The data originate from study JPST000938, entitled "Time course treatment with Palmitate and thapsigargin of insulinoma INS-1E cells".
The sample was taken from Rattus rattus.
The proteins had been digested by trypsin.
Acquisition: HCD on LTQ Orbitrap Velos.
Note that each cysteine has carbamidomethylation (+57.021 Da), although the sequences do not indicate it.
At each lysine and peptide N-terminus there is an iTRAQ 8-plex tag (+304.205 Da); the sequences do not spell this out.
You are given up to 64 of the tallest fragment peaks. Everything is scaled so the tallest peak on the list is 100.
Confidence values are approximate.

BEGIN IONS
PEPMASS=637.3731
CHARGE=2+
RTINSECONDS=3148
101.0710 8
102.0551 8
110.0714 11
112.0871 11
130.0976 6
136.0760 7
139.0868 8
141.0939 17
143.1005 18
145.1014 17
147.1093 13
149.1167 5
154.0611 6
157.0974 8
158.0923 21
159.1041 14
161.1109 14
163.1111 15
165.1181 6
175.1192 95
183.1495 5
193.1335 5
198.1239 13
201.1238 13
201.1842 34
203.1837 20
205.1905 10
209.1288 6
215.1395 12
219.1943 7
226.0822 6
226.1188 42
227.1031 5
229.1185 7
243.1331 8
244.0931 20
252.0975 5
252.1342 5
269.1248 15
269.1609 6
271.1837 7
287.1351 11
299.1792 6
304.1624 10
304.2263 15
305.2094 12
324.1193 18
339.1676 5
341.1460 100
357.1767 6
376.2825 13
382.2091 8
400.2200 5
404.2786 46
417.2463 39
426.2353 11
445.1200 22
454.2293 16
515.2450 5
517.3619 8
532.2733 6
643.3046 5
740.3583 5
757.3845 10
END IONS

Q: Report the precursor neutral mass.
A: Taking the proton mass 1.00728 off the m/z and then multiplying by 2 gives 1272.732 Da.

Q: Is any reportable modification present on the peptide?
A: None to report.

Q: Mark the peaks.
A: 101.0710 (Q immonium), 102.0551 (E immonium), 112.0871 (R-NH3 immonium), 158.0923 (y1-NH3), 175.1192 (y1), 287.1351 (y2-NH3), 304.1624 (y2), 305.2094 (cleaved tag), 341.1460 (PQD internal), 357.1767 (QDL internal), 376.2825 (a1), 400.2200 (y3-NH3), 404.2786 (b1), 417.2463 (y3), 454.2293 (LPQD internal), 515.2450 (y4-NH3), 517.3619 (b2), 532.2733 (y4), 643.3046 (y5-NH3), 740.3583 (y6-NH3), 757.3845 (y6)

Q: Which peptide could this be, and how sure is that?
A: VLPQDLER [99%]

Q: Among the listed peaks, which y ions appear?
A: y1, y2, y3, y4 and y6.

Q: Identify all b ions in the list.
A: b1 and b2.

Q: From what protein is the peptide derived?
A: Surfeit 6 (Surf6, Q5BJZ4, Rattus norvegicus), residues 343 to 350.